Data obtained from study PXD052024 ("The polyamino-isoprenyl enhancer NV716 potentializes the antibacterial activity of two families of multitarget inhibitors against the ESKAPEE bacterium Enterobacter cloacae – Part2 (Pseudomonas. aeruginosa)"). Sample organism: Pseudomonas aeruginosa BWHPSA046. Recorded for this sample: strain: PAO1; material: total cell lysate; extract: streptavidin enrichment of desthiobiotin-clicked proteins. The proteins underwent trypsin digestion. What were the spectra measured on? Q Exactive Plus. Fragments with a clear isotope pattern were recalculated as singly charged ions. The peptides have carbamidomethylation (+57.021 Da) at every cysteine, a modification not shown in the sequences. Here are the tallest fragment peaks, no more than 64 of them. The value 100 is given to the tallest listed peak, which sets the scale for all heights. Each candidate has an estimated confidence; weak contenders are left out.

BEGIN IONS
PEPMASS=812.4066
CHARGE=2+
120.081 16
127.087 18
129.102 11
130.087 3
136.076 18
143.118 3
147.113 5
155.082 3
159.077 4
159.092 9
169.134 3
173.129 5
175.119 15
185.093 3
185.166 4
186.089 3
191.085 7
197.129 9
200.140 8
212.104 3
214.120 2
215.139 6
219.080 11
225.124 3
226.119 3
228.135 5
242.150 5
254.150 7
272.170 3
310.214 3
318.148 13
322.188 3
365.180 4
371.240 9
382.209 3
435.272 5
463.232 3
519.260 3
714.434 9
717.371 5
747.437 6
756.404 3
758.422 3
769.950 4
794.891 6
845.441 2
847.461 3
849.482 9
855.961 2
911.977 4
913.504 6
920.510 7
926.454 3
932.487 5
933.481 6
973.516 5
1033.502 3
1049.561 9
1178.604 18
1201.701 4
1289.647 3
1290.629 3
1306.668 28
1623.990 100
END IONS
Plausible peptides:
  M[Oxidation]AVQEEAALTEIFR 99%
PTMs: oxidation on M1
Precursor error: +0.8 ppm
Explained intensity: 30%
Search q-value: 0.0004
Protein: Ribonuclease T (rnt, Q9HY82)
Observed mass: 1622.799 Da
Order not shown by the fragments: M1-A2, E6-A7, A8-E11
Peak labels: 120.081: imm F | 155.082: b(2)-CH4SO | 175.119: y(1) | 191.085: a(2) | 219.080: b(2) | 254.150: b(3)-CH4SO | 318.148: b(3) | 322.188: y(2) | 382.209: b(4)-CH4SO | 435.272: y(3) | 849.482: y(7) | 1049.561: y(9) | 1178.604: y(10) | 1289.647: y(11)-NH3 | 1306.668: y(11)